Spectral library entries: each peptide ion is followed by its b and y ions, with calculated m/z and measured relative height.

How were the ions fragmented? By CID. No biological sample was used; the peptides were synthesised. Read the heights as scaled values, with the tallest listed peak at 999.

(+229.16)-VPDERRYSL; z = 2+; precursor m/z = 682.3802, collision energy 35
(329.2386 388) b1+;(412.2247 119) y6++;
(413.7346 15) b5++;(469.7382 15) y7++;
(491.7852 104) b6++;(518.2645 253) y8++;
(538.2984 134) y4+;(541.3184 999) b3+;
(573.3169 75) b7++;(616.8329 477) b8++;
(670.3609 253) b4+;(694.3995 328) y5+;
(823.4421 671) y6+;(826.4620 45) b5+;
(1035.5217 224) y8+

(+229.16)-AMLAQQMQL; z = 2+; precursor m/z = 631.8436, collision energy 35
(260.1605 500) y2+;(301.2073 100) b1+;
(391.2010 233) y3+;(432.2478 166) b2+;
(519.2595 466) y4+;(545.3318 333) b3+;
(616.3690 500) b4+;(647.3181 166) y5+;
(718.3552 233) y6+;(744.4276 699) b5+;
(831.4393 133) y7+;(872.4861 999) b6+;
(962.4798 67) y8+;(1003.5266 932) b7+

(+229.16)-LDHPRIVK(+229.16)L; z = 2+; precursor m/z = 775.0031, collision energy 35
(343.2543 40) b1+;(429.3103 50) y5++;
(458.2812 370) b2+;(477.8367 40) y6++;
(481.2927 30) b6++;(489.3598 70) y2+;
(546.3661 999) y7++;(588.4282 30) y3+;
(595.3401 80) b3+;(603.8796 30) y8++;
(701.5123 80) y4+;(709.4558 120) b8++;
(848.4940 20) b5+;(857.6134 20) y5+;
(954.6661 110) y6+;(961.5781 10) b6+;
(1060.6465 20) b7+;(1091.7251 350) y7+;
(1206.7520 30) y8+

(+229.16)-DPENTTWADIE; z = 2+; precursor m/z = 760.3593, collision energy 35
(261.1445 158) y2+;(345.1971 158) b1+;
(376.1714 105) y3+;(447.2086 210) y4+;
(571.2925 158) b3+;(633.2878 316) y5+;
(685.3354 210) b4+;(734.3356 158) y6+;
(786.3831 368) b5+;(835.3832 53) y7+;
(887.4308 684) b6+;(1073.5101 736) b7+;
(1144.5472 421) b8+;(1175.5215 53) y10+;
(1259.5742 999) b9+

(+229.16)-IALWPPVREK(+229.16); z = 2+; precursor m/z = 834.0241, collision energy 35
(343.2543 120) b1+;(376.2757 40) y1+;
(414.2914 260) b2+;(477.8003 20) y6++;
(505.3183 20) y2+;(527.3754 509) b3+;
(570.8400 30) y7++;(581.8685 20) b8++;
(627.3820 10) y8++;(646.3898 30) b9++;
(661.4194 30) y3+;(662.9006 30) y9++;
(713.4548 460) b4+;(810.5075 20) b5+;
(857.5406 60) y5+;(954.5934 999) y6+;
(1140.6727 300) y7+;(1162.7299 10) b8+;
(1253.7567 100) y8+;(1291.7725 50) b9+;
(1324.7938 160) y9+

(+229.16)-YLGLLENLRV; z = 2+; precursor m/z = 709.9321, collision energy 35
(274.1874 30) y2+;(387.2714 60) y3+;
(393.2336 729) b1+;(501.3144 689) y4+;
(506.3176 480) b2+;(513.8190 10) y9++;
(563.3391 390) b3+;(630.3569 200) y5+;
(651.3926 759) b9++;(676.4232 849) b4+;
(743.4410 260) y6+;(789.5072 729) b5+;
(856.5251 160) y7+;(913.5466 959) y8+;
(918.5498 999) b6+;(1026.6306 819) y9+;
(1032.5928 470) b7+;(1145.6768 190) b8+

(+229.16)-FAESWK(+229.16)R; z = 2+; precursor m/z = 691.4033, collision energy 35
(377.2386 387) b1+;(403.2477 287) y4++;
(448.2757 312) b2+;(467.7690 25) y5++;
(503.2876 100) y6++;(532.3768 112) y2+;
(577.3184 999) b3+;(604.3474 724) b6++;
(664.3503 387) b4+;(718.4562 112) y3+;
(805.4882 974) y4+;(850.4297 87) b5+;
(934.5308 250) y5+;(1005.5679 524) y6+;
(1207.6876 524) b6+

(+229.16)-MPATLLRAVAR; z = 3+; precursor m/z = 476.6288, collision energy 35
(173.1159 10) y3++;(175.1190 270) y1+;
(246.1561 80) y2+;(286.6850 30) y5++;
(343.2270 90) y6++;(345.2245 130) y3+;
(361.2107 539) b1+;(399.7690 40) y7++;
(416.2616 559) y4+;(450.2929 50) y8++;
(458.2635 240) b2+;(485.8115 20) y9++;
(506.8124 250) b7++;(529.3006 230) b3+;
(534.3378 999) y10++;(542.3309 210) b8++;
(572.3627 20) y5+;(591.8652 509) b9++;
(627.3837 869) b10++;(630.3483 519) b4+;
(685.4468 30) y6+;(743.4323 350) b5+;
(798.5308 20) y7+;(856.5164 50) b6+

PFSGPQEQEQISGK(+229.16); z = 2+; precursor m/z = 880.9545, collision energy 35
(332.1605 25) b3+;(376.2757 202) y1+;
(389.1819 25) b4+;(433.2972 291) y2+;
(486.2347 63) b5+;(509.7902 25) y7++;
(520.3292 999) y3+;(574.3115 25) y8++;
(614.2933 76) b6+;(633.4133 443) y4+;
(686.8671 329) y10++;(715.3779 303) y11++;
(743.3359 202) b7+;(758.8939 506) y12++;
(761.4719 379) y5+;(832.4281 215) y13++;
(890.5145 266) y6+;(1000.4371 139) b9+;
(1018.5731 480) y7+;(1128.4956 89) b10+;
(1147.6156 253) y8+;(1241.5797 152) b11+;
(1275.6742 51) y9+;(1328.6117 63) b12+;
(1372.7269 139) y10+;(1385.6332 51) b13+;
(1429.7484 63) y11+;(1516.7805 89) y12+

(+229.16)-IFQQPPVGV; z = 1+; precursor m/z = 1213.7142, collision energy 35
(343.2543 10) b1+;(468.2816 180) y5+;
(490.3227 70) b2+;(618.3813 210) b3+;
(746.4398 999) b4+;(843.4926 70) b5+;
(871.4672 20) y8+;(1039.6138 320) b7+;
(1096.6353 170) b8+

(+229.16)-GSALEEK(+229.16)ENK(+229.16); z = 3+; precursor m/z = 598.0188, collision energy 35
(188.6415 57) y1++;(245.6630 57) y2++;
(287.1917 86) b1+;(374.2237 114) b2+;
(376.2757 457) y1+;(445.2608 171) b3+;
(488.8132 828) y4++;(490.3187 514) y2+;
(553.3345 999) y5++;(558.3448 200) b4+;
(587.3476 342) b7++;(617.8558 57) y6++;
(619.3613 143) y3+;(651.8689 428) b8++;
(674.3978 228) y7++;(687.3875 371) b5+;
(708.8904 371) b9++;(709.9164 114) y8++;
(753.4324 257) y9++;(816.4301 400) b6+;
(976.6191 57) y4+

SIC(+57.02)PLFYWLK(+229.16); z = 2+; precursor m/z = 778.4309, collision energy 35
(361.1540 80) b3+;(376.2757 290) y1+;
(458.2068 10) b4+;(489.3598 210) y2+;
(549.8311 10) y6++;(571.2908 30) b5+;
(598.3575 260) y7++;(675.4391 320) y3+;
(678.3728 999) y8++;(718.3593 170) b6+;
(734.9149 60) y9++;(838.5024 440) y4+;
(881.4226 100) b7+;(985.5709 140) y5+;
(1067.5020 70) b8+;(1098.6549 10) y6+;
(1180.5859 80) b9+;(1195.7076 310) y7+;
(1355.7383 20) y8+

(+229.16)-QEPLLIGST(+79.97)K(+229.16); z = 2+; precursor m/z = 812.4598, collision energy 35
(358.2288 290) b1+;(376.2757 899) y1+;
(487.2714 999) b2+;(557.2897 30) y2+;
(569.3278 20) y8++;(584.3242 60) b3+;
(633.8491 10) y9++;(644.3218 70) y3+;
(697.4082 460) b4+;(701.3433 430) y4+;
(923.5764 819) b6+;(927.5114 100) y6+;
(980.5978 130) b7+;(1040.5955 170) y7+;
(1067.6299 110) b8+;(1137.6482 579) y8+;
(1248.6438 130) b9+;(1266.6908 60) y9+

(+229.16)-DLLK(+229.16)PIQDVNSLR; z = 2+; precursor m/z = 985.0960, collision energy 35
(345.1971 50) b1+;(375.2350 20) y3+;
(458.2812 60) b2+;(472.7616 20) y8++;
(489.2780 50) y4+;(569.8837 40) b6++;
(571.3653 130) b3+;(588.3464 460) y5+;
(691.4264 50) b8++;(699.9169 60) y10++;
(703.3734 60) y6+;(740.9606 20) b9++;
(756.4590 80) y11++;(797.9821 50) b10++;
(813.0010 999) y12++;(831.4319 40) y7+;
(841.4981 60) b11++;(898.0401 50) b12++;
(928.6232 470) b4+;(944.5160 40) y8+;
(1025.6759 20) b5+;(1041.5687 699) y9+;
(1138.7600 50) b6+;(1266.8186 40) b7+;
(1381.8456 529) b8+;(1398.8267 140) y10+;
(1480.9139 50) b9+;(1511.9106 70) y11+;
(1594.9569 20) b10+;(1624.9948 70) y12+;
(1795.0730 50) b12+